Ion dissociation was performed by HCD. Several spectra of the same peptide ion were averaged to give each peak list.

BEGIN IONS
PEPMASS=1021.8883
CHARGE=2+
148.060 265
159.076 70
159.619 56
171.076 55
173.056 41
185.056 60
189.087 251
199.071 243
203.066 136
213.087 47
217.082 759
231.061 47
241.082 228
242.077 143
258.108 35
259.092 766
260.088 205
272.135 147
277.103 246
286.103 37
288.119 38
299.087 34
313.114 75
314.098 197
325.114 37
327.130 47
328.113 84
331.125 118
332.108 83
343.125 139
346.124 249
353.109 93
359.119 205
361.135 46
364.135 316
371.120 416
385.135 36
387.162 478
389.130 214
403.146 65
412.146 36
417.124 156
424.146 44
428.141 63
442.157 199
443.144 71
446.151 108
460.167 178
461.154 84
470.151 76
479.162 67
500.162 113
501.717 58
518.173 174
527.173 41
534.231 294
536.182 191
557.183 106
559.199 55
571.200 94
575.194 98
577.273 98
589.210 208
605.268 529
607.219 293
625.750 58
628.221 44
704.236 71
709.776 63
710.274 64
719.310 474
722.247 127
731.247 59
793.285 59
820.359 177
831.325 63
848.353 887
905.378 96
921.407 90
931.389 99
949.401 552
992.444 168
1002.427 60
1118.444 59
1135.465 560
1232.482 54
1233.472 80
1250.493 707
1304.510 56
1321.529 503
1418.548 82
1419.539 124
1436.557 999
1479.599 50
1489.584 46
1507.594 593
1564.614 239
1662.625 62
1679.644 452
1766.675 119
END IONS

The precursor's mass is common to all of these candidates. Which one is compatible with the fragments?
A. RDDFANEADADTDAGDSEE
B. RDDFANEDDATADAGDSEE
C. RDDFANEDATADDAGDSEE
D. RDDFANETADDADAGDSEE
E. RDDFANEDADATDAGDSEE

RDDFANETADDADAGDSEE (D). Matched b and y ions: 19 for A, 22 for B, 20 for C, 24 for D and 19 for E.

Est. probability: 99%
Matched peaks: 148.060 -> y1; 173.056 -> int(GD); 185.056 -> int(DS-H2O); 189.087 -> int(SE-CO); 199.071 -> int(SE-H2O); 203.066 -> int(DS); 217.082 -> int(SE); 231.061 -> int(DD); 242.077 -> int(GDS-H2O); 258.108 -> int(ADA); 259.092 -> y2-H2O; 260.088 -> int(GDS); 272.135 -> b2; 277.103 -> y2; 288.119 -> int(TAD); 314.098 -> int(DSE-H2O); 331.125 -> int(AGDS); 332.108 -> int(DSE); 346.124 -> y3-H2O; 359.119 -> int(DAGD); 364.135 -> y3; 387.162 -> b3; 389.130 -> int(GDSE); 403.146 -> int(TADD); 417.124 -> int(DDAD); 461.154 -> y4-H2O; 479.162 -> y4; 501.717 -> b9-H2O++; 518.173 -> y5-H2O; 534.231 -> b4; 536.182 -> y5; 577.273 -> a5; 589.210 -> y6-H2O; 605.268 -> b5; 607.219 -> y6; 625.750 -> b11++; 704.236 -> y7-H2O; 709.776 -> b13-H2O++; 710.274 -> b13-NH3++; 719.310 -> b6; 722.247 -> y7; 793.285 -> y8; 820.359 -> a7; 831.325 -> b7-NH3; 848.353 -> b7; 921.407 -> a8; 931.389 -> b8-H2O; 949.401 -> b8; 1002.427 -> b9-H2O; 1118.444 -> b10-NH3; 1135.465 -> b10; 1232.482 -> b11-H2O; 1233.472 -> b11-NH3; 1250.493 -> b11; 1304.510 -> b12-NH3; 1321.529 -> b12; 1418.548 -> b13-H2O; 1419.539 -> b13-NH3; 1436.557 -> b13; 1479.599 -> a14; 1489.584 -> b14-H2O; 1507.594 -> b14; 1564.614 -> b15; 1662.625 -> b16-NH3; 1679.644 -> b16; 1766.675 -> b17